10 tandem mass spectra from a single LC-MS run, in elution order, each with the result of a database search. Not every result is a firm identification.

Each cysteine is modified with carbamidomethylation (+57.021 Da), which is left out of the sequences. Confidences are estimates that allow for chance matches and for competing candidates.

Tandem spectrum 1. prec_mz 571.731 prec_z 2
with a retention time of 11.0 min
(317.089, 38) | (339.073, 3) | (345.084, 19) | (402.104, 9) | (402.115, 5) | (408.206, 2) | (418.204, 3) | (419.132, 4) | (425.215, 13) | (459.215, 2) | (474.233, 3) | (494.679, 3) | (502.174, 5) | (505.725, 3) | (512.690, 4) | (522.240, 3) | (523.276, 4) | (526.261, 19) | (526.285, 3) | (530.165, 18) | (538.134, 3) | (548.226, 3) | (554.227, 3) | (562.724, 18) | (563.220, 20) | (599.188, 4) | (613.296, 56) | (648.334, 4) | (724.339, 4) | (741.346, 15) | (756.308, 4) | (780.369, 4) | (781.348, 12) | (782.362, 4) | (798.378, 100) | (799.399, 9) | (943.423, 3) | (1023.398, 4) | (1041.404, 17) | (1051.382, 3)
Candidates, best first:
1. TY[+79.9663]GQSTYSR	secure, 99%
Calculated monoisotopic mass: 1141.4441 Da; Residues the ladder does not order: Y7-R9
Peaks accounted for: 317.089 a2, 345.084 b2, 402.104 b3, 425.215 y3, 512.690 y8-NH3++, 526.261 y4, 530.165 b4, 562.724 precursor-H2O++, 563.220 precursor-NH3++, 599.188 b5-H2O, 613.296 y5, 724.339 y6-NH3, 741.346 y6, 780.369 y7-H2O, 781.348 y7-NH3, 798.378 y7, 1023.398 y8-H2O, 1041.404 y8

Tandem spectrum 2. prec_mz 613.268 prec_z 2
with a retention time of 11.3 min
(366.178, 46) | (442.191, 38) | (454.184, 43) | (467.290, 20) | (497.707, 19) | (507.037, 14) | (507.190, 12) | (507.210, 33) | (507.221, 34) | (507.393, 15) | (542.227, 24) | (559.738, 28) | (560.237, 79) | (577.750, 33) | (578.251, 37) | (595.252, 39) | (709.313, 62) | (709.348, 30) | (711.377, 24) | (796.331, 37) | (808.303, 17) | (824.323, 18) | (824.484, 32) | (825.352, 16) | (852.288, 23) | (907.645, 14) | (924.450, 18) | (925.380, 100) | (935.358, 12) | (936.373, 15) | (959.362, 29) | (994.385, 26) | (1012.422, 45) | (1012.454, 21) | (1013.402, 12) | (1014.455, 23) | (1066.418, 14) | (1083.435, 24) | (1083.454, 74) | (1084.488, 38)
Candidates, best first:
1. AAASTDYY[+79.9663]KR	uncertain, 60%
2. AAASTDY[+79.9663]YKR	uncertain, 40%
Peaks accounted for, assuming the first: 454.184 y6-H2O++, 497.707 y7-H2O++, 542.227 y8++, 577.750 y9++, 578.251 y9++ isotope, 709.313 y4, 824.323 y5, 925.380 y6, 994.385 y7-H2O, 1012.422 y7, 1066.418 y8-NH3, 1083.454 y8

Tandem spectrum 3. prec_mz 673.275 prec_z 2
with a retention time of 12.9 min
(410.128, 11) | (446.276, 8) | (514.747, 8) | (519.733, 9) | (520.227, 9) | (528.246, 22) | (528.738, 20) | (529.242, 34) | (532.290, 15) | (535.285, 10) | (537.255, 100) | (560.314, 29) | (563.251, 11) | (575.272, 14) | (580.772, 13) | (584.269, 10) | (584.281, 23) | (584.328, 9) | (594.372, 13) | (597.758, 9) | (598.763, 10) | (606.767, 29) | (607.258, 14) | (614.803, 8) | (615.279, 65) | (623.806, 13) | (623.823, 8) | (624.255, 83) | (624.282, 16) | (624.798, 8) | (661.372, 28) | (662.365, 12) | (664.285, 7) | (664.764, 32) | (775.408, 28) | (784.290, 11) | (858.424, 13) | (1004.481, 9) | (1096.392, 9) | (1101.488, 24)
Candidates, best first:
1. SSS[+79.9663]DNNTNTLGR	probable, 85%
2. SS[+79.9663]SDNNTNTLGR	outside chance, 10%
3. S[+79.9663]SSDNNTNTLGR	outside chance, 5%
Calculated monoisotopic mass: 1344.5307 Da; Residues the ladder does not order: S1-S3, D4-N5, T9-R12
Peaks accounted for, assuming the first: 446.276 y4, 537.255 y10-H3PO4++, 560.314 y5, 580.772 y11-H3PO4++, 624.282 precursor-H3PO4++, 661.372 y6, 664.764 precursor-NH3++, 775.408 y7, 1004.481 y9, 1096.392 b10-H2O

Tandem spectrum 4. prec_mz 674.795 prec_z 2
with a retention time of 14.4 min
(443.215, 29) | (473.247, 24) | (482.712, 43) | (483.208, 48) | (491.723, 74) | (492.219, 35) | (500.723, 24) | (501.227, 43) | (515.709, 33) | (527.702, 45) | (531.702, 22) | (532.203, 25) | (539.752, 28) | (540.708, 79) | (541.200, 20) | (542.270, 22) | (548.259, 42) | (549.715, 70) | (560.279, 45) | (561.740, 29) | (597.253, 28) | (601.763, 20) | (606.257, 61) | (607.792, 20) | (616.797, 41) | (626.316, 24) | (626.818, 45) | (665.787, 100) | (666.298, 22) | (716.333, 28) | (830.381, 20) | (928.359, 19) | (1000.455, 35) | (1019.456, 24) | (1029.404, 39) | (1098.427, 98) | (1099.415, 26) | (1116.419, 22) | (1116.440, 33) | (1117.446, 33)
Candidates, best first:
1. RGSATSS[+79.9663]SNTSLT	favoured, 65%
2. RGSATSSS[+79.9663]NTSLT	outside chance, 30%
Peaks accounted for, assuming the first: 473.247 b5, 542.270 b6-H2O, 549.715 b11-H2O++, 560.279 b6, 606.257 b12-H2O++, 665.787 precursor-H2O++, 716.333 b8-H3PO4, 830.381 b9-H3PO4, 928.359 b9, 1029.404 b10, 1098.427 b11-H2O, 1099.415 b11-NH3, 1116.440 b11, 1117.446 y11-H2O

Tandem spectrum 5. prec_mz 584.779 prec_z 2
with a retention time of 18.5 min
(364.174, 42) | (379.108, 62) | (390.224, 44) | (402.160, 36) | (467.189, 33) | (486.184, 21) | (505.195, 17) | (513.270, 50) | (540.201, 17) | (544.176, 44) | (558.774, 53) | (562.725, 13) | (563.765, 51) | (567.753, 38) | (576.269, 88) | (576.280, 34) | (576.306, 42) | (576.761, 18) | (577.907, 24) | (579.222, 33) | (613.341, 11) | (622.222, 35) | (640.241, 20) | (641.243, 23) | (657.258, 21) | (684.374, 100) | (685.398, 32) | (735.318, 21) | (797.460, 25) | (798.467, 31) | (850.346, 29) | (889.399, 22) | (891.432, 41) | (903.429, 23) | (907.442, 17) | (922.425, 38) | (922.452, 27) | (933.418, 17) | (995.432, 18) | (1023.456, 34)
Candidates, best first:
1. QY[+79.9663]IATIHSR	secure, 98%
Calculated monoisotopic mass: 1167.5438 Da; Residues the ladder does not order: Q1-Y2, I6-R9
Peaks accounted for: 390.224 y7-H2O++, 576.269 precursor-NH3++, 613.341 y5, 640.241 b5-NH3, 657.258 b5, 684.374 y6, 797.460 y7, 889.399 b7-H2O, 1023.456 y8-NH3

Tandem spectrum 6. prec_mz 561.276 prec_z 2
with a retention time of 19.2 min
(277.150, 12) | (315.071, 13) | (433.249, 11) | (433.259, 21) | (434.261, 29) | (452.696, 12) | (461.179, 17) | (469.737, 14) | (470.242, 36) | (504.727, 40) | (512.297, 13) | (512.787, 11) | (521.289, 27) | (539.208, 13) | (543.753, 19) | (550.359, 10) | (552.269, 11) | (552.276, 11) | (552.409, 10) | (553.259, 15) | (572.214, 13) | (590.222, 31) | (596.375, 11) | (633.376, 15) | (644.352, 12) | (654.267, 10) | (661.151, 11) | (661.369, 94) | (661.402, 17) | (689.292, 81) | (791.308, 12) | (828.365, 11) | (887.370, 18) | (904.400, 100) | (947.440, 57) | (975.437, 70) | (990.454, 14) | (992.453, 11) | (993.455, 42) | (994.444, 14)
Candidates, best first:
1. LYRVEY[+79.9663]AK	secure, 99%
Calculated monoisotopic mass: 1120.5318 Da; Residues the ladder does not order: none
Peaks accounted for: 277.150 b2, 433.259 b3, 452.696 b6++, 461.179 y3, 504.727 y7++, 552.269 precursor-H2O++, 572.214 y4-H2O, 590.222 y4, 633.376 a5, 644.352 b5-NH3, 661.369 b5, 689.292 y5, 828.365 y6-NH3, 887.370 b6-NH3, 904.400 b6, 947.440 a7, 975.437 b7, 990.454 y7-H2O

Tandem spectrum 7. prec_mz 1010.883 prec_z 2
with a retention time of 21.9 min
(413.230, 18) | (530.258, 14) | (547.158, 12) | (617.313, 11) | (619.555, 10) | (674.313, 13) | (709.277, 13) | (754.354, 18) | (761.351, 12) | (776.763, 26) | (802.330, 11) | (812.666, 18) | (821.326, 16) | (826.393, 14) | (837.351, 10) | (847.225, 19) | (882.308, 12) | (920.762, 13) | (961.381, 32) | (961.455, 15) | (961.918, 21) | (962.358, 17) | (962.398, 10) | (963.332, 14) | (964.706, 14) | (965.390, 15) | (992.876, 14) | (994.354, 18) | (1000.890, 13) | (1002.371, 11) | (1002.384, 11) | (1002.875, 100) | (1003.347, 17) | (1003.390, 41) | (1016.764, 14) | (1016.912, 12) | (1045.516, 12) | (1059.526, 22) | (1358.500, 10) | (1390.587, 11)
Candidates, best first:
1. CQY[+79.9663]VGNCSFAHSPEER	outside chance, 35%
2. CQYVGNCSFAHS[+79.9663]PEER	outside chance, 15%
3. CQYVGNCS[+79.9663]FAHSPEER	outside chance, 10%
Peaks accounted for, assuming the first: 530.258 y4, 754.354 y6, 961.918 precursor-H3PO4++, 1002.371 precursor-NH3++, 1390.587 y12

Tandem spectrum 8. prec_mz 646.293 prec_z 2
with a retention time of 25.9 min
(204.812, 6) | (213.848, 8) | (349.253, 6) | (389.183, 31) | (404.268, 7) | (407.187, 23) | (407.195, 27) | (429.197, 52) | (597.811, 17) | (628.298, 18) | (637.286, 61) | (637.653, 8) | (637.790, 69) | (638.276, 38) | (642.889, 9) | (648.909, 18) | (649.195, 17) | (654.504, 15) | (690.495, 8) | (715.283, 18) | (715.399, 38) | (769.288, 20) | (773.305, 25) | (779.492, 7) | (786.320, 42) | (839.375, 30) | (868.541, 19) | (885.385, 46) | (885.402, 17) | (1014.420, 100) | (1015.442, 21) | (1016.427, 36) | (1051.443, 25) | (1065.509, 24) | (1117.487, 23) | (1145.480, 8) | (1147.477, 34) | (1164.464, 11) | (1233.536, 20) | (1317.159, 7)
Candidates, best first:
1. RSDLY[+79.9663]AVEMK	probable, 95%
Calculated monoisotopic mass: 1290.5679 Da; Residues the ladder does not order: R1-Y5
Peaks accounted for: 389.183 y3-H2O, 407.195 y3, 637.286 precursor-H2O++, 637.790 precursor-H2O++ isotope, 715.283 b5, 769.288 b6-NH3, 786.320 b6, 885.385 b7, 1014.420 b8, 1145.480 b9

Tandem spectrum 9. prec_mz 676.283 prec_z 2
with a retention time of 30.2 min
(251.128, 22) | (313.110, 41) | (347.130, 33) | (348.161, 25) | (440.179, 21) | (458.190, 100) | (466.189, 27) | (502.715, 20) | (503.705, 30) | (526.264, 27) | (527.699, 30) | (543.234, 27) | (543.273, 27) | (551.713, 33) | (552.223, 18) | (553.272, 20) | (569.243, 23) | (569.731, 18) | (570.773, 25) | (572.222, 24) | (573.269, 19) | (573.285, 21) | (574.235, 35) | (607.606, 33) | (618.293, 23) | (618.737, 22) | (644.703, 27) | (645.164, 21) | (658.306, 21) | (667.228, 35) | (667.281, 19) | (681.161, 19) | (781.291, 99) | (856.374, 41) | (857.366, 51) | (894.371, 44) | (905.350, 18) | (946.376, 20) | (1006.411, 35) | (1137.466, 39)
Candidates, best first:
1. VDDQIY[+79.9663]SEFR	probable, 90%
Calculated monoisotopic mass: 1350.5493 Da; Residues the ladder does not order: V1-D2, D3-Q4, Y6-R10
Peaks accounted for: 440.179 b4-H2O, 458.190 b4, 502.715 y7-H2O++, 553.272 b5-H2O, 569.243 y8++, 667.281 precursor-H2O++, 781.291 y5, 894.371 y6, 1137.466 y8

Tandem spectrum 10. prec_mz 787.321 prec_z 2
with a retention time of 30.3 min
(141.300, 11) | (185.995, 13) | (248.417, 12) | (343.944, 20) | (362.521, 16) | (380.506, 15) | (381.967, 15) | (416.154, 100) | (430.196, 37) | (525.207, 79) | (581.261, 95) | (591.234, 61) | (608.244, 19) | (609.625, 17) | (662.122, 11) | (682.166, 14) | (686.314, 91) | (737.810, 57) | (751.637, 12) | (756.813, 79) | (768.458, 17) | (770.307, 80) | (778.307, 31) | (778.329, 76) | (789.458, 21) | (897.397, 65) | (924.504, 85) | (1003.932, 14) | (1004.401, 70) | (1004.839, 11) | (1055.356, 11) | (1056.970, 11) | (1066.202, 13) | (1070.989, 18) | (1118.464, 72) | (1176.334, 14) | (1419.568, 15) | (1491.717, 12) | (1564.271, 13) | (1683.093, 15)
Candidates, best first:
1. GPDWNTELY[+79.9663]NER	favoured, 75%
2. GPDWNT[+79.9663]ELYNER	outside chance, 15%
Peaks accounted for, assuming the first: 778.307 precursor-H2O++, 1004.401 y7, 1118.464 y8, 1419.568 y10

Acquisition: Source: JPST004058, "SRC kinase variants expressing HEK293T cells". Sampled organism(s): Homo sapiens. The sample: strain: HEK293T; material: cell lysate; extract: TiO2 phosphopeptide enrichment. The enzyme used for digestion was trypsin.